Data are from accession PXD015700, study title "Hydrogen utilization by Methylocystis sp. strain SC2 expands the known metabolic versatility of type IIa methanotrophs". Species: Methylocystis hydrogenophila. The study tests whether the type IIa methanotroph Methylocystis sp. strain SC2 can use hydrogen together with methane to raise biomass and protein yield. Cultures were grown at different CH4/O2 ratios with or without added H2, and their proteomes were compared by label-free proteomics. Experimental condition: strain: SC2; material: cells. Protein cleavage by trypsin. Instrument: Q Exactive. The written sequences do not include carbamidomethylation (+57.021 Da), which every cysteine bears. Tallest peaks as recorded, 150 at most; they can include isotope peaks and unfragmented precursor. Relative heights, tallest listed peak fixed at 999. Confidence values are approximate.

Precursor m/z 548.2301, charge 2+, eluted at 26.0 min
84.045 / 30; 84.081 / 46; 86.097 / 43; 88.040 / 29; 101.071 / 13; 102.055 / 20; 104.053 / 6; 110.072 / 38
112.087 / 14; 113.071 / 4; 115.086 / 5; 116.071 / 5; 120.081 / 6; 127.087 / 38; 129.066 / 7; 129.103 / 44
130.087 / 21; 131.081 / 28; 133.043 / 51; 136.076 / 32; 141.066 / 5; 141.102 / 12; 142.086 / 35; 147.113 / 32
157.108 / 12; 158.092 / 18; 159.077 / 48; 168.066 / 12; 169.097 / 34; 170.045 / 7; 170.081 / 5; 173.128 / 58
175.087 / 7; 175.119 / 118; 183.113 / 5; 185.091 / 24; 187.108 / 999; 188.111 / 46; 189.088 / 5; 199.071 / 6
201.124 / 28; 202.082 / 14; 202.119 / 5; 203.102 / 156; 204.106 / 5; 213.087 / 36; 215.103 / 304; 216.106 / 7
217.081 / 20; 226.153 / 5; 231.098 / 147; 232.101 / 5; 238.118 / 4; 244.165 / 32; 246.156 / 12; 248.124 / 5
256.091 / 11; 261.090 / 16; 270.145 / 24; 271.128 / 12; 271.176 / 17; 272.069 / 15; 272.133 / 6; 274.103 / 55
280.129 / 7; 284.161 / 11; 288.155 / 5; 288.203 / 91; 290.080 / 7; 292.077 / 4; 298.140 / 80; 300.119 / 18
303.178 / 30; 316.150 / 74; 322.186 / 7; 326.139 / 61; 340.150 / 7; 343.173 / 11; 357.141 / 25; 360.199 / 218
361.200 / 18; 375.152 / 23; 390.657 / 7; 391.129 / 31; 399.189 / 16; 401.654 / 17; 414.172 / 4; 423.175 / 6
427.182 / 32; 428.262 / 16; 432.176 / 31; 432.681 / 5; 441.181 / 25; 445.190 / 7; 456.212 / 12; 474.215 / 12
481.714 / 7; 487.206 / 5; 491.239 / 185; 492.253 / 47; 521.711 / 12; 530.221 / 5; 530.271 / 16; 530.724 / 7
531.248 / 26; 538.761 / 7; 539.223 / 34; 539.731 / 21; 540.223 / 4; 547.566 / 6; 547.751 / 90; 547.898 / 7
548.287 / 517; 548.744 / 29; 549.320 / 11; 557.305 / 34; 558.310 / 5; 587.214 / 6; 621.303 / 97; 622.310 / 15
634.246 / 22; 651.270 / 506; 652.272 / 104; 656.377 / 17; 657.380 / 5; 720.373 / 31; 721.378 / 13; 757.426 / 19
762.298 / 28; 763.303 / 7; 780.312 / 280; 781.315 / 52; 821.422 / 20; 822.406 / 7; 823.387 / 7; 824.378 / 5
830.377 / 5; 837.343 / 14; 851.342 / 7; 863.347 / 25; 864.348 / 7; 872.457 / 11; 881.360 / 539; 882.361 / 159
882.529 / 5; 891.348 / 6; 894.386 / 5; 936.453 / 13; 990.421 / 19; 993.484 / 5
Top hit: DVTECMGGAR
Assignment confidence: 99%
Also possible: n/a
Modified residues: only the fixed ones
Elemental formula: C41H70N14O17S2
Calculated mass: 1094.4485 Da
Share of listed intensity explained: 68%
Bonds covered: 8 of 9
Annotation:
| m/z | ion |
|---|---|
| 187.108 | a2 |
| 881.360 | y8 |
| 651.270 | y6 |
| 215.103 | b2 |
| 780.312 | y7 |
| 360.199 | y4 |
| 491.239 | y5 |
| 882.361 | y8+i |
| 203.102 | internal TE-CO |
| 231.098 | internal TE |
| 175.119 | y1 |
| 652.272 | y6+i |
| 298.140 | b3-H2O |
| 316.150 | b3 |
| 326.139 | y6^2 |
| 173.128 | internal VT-CO |
| 781.315 | y7+i |
| 133.043 | C(cam) immonium |
| 188.111 | a2+i |
| 213.087 | internal TE-H2O |
| 539.223 | precursor-H2O^2 |
| 427.182 | b4-H2O |
| 432.176 | y8-H2O^2 |
| 391.129 | internal TEC |
| 303.178 | y3 |
| 84.045 | E-H2O immonium |
| 88.040 | a1 |
| 762.298 | y7-H2O |
| 201.124 | internal VT |
| 441.181 | y8^2 |
| 863.347 | y8-H2O |
| 634.246 | y6-NH3 |
| 102.055 | E immonium |
| 361.200 | y4+i |
| 158.092 | y1-NH3 |
| 272.069 | internal EC-H2O |
| 112.087 | R-NH3 immonium |
| 101.071 | internal GA-CO |
| 246.156 | y2 |
| 157.108 | y1-H2O |
| 474.215 | y5-NH3 |
| 343.173 | y4-NH3 |
| 390.657 | y7^2 |
| 216.106 | b2+i |
| 445.190 | b4 |
| 864.348 | y8-H2O+i |
| 763.303 | y7-H2O+i |
| 481.714 | y9-H2O^2 |
| 129.066 | internal GA |
| 290.080 | internal EC |
| 104.053 | M immonium |
| 587.214 | b5-H2O |
| 432.681 | y8-H2O^2+i |
| 204.106 | internal TE-CO+i |
| 183.113 | internal VT-H2O |
| 288.155 | a3 |
| 232.101 | internal TE+i |
| 292.077 | internal CM |